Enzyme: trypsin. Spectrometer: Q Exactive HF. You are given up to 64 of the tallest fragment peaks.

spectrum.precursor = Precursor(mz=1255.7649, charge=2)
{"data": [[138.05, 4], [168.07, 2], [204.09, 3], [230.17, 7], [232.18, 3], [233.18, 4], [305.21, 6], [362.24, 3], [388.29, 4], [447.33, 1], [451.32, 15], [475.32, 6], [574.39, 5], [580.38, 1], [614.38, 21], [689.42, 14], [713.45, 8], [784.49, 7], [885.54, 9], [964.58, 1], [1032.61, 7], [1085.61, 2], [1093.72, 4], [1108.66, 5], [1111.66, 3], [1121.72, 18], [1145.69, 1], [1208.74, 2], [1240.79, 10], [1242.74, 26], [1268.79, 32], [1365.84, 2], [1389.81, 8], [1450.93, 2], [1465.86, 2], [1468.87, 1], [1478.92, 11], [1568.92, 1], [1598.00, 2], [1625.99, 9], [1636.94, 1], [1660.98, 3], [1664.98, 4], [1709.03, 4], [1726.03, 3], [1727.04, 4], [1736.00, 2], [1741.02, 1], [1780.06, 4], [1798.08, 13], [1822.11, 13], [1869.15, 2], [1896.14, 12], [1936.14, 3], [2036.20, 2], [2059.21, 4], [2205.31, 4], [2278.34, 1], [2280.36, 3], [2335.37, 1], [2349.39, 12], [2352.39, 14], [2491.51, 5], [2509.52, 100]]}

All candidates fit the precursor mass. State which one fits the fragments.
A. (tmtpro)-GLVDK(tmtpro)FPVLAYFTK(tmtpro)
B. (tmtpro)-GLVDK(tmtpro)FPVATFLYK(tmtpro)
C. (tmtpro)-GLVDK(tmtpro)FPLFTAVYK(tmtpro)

C, (tmtpro)-GLVDK(tmtpro)FPLFTAVYK(tmtpro). Matched fragment ions of the b and y series: 13 for A, 14 for B and 22 for C.

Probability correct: 99%
Fragment annotation:
y1: 451.32
y2: 614.38
y3: 713.45
y4: 784.49
y5: 885.54
y6: 1032.61
y7: 1145.69
y8: 1242.74
y9: 1389.81
y10: 1822.11
y12: 2036.20
b1: 362.24
b2: 475.32
b3: 574.39
b4: 689.42
b5: 1121.72
b6: 1268.79
b7: 1365.84
b8: 1478.92
b9: 1625.99
b10: 1727.04
b11: 1798.08
b10-H2O: 1709.03
b11-H2O: 1780.06
a2: 447.33
a5: 1093.72
a6: 1240.79
a8: 1450.93
a9: 1598.00
internal K(tmtpro)F: 580.38
tag ion: 305.21